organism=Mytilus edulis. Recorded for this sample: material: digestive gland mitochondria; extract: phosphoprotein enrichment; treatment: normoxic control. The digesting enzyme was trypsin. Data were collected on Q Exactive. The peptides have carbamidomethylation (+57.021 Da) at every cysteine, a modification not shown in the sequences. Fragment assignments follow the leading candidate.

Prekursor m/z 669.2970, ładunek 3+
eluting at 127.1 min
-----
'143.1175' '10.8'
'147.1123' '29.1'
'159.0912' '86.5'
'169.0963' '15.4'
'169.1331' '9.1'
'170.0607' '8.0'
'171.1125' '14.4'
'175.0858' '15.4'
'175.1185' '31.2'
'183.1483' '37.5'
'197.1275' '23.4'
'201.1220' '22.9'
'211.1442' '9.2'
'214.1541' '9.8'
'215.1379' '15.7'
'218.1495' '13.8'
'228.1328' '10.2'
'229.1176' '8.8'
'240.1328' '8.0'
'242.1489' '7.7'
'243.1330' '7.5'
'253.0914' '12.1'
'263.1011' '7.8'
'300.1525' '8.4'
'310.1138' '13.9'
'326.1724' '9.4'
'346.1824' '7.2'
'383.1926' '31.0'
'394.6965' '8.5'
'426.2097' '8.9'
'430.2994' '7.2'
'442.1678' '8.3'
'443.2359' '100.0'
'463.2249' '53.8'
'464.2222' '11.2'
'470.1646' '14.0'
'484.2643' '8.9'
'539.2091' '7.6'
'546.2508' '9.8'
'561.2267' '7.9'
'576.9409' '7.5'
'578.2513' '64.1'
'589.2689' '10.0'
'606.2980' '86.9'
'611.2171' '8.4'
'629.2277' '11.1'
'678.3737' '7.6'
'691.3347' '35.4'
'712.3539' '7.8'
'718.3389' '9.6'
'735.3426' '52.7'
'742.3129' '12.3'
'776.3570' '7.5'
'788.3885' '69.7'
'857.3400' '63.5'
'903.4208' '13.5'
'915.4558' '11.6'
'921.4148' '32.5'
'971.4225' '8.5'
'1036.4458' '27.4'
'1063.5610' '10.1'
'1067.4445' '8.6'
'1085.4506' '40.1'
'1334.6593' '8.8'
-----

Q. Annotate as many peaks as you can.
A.
175.1185: y1 +R
346.1824: y3 +GN
443.2359: y4 +P
606.2980: y5 +Y
735.3426: y6 +E
921.4148: y7 +W
1036.4458: y8 +D
253.0914: b2 +DH
310.1138: b3 +G
629.2277: b6 +FDG
742.3129: b7 +L
857.3400: b8 +D
1085.4506: b10 +LD
426.2097: y4-NH3
589.2689: y5-NH3
611.2171: b6-H2O
1067.4445: b10-H2O
143.1175: internal GL-CO
171.1125: internal GL
201.1220: internal LD-CO
229.1176: internal LD
263.1011: internal FD
159.0912: immonium W

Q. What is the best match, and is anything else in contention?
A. DHGFDGLDLDWEYPGNR 99%

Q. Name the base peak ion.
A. The ion y4 gives the peak at m/z 443.2359; it corresponds to the last 4 residues (PGNR), charge 1+.

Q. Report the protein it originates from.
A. E3.2.1.14 (MEDL_15163, A0A8S3R0B3), residues 75 to 91.